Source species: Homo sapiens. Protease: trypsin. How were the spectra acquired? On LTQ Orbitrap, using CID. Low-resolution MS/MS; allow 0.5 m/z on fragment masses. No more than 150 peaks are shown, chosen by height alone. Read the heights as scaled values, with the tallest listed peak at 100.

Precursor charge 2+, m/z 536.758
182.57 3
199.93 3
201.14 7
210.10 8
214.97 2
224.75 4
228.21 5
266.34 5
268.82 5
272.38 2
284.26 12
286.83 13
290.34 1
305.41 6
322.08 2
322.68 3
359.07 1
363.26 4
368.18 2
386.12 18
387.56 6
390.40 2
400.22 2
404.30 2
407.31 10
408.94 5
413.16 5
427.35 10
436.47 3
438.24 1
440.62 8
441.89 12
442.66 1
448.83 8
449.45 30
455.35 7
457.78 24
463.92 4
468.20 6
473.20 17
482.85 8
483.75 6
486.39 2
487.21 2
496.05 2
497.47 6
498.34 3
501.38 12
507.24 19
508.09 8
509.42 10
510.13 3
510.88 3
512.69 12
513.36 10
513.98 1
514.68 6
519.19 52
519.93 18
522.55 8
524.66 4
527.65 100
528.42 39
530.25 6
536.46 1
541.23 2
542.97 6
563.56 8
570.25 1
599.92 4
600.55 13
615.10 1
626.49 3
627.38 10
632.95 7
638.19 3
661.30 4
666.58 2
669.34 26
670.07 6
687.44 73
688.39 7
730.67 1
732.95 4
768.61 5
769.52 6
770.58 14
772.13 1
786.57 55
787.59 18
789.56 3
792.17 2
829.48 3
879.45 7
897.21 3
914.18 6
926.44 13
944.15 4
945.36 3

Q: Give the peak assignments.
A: y2 at 284.26, b4 at 386.12, b5-H2O at 455.35, y8 2+ at 457.78, b5 at 473.20, y9 2+ at 501.38, parent-H2O 2+ at 527.65, y5 at 600.55, y6-H2O at 669.34, y6 at 687.44, y6 M+1 at 688.39, y7 at 786.57, y7 M+1 at 787.59, b9 at 926.44

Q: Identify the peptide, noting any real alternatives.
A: ASQVSNSDHK (confident)

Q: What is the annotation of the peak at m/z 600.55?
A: At m/z 600.55 the ion is y5, which denotes the last 5 residues (NSDHK), charge 1+.